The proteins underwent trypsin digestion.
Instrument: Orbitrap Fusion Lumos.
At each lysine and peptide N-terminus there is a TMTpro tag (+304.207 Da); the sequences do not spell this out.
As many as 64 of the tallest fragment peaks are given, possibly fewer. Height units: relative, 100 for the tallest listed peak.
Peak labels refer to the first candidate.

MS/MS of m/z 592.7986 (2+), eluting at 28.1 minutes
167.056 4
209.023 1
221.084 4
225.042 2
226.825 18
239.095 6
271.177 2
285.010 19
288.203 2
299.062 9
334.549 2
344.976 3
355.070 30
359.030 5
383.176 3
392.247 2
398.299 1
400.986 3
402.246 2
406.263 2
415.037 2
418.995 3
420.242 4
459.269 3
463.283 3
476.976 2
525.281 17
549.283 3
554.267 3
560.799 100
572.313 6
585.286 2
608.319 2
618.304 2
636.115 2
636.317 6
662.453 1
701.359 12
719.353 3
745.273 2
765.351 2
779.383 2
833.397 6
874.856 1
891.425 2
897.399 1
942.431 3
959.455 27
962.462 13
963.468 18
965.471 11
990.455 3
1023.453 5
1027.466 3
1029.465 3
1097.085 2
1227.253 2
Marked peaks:
288.203,y2 +IR
402.246,y3 +N
765.351,y6 +ESM(+15.99)
383.176,y6^2
420.242,b1 +D
549.283,b2 +E
636.317,b3 +S
897.399,b5 +M(+15.99)N
271.177,y2-NH3
572.313,y5-CH4SO
701.359,y6-CH4SO
618.304,b3-H2O
719.353,b4-CH4SO
833.397,b5-CH4SO
392.247,a1
608.319,a3
560.799,precursor-CH4SO^2
Peptide: DESM(+15.99)NIR
Conf.: probable
Theoretical neutral mass: 1183.5828 Da
Mass error: -0.1 ppm
Bonds covered: 5 of 6
Precursor neutral mass: 1183.583 Da